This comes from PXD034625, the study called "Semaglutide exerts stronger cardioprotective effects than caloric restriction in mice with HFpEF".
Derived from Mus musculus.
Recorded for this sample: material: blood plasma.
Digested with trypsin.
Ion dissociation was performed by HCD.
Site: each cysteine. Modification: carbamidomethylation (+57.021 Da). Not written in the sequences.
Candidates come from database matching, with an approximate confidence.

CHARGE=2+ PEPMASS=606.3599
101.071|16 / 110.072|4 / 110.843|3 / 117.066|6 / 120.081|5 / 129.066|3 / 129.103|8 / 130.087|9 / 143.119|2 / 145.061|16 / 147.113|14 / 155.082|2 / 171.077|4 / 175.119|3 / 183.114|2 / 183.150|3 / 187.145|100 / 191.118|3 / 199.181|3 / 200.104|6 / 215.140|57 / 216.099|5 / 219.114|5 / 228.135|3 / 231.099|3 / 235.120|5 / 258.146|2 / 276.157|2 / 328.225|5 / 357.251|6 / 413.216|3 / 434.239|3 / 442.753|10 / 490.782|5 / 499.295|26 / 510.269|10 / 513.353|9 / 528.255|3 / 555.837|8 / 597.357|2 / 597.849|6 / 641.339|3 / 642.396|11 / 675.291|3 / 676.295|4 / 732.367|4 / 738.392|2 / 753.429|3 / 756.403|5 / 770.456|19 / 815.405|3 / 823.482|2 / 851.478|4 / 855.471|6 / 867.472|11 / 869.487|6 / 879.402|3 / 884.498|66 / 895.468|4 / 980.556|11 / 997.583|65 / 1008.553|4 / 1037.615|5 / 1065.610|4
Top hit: TLLNQERPIK
Confidence: 0.99
Mods: none
Calculated mass: 1210.7034 Da
Error: +1.5 ppm
Taxon: Mus musculus
Observed mass: 1210.705 Da
Specificity: one end was not made by the enzyme
Stretches of unproven order: P8-I9
Annotated peaks:
147.113: y1 +K
357.251: y3 +PI
513.353: y4 +R
642.396: y5 +E
770.456: y6 +Q
884.498: y7 +N
442.753: y7²⁺
997.583: y8 +L
499.295: y8²⁺
555.837: y9²⁺ +L
215.140: b2 +TL
328.225: b3 +L
855.471: b7
1065.610: b9 +PI
129.103: y1-H2O
130.087: y1-NH3
753.429: y6-NH3
867.472: y7-NH3
434.239: y7-NH3²⁺
980.556: y8-NH3
490.782: y8-NH3²⁺
187.145: a2
1037.615: a9
597.357: precursor-H2O²⁺
597.849: precursor-NH3²⁺
228.135: LN internal
528.255: NQER internal
101.071: Imm-Q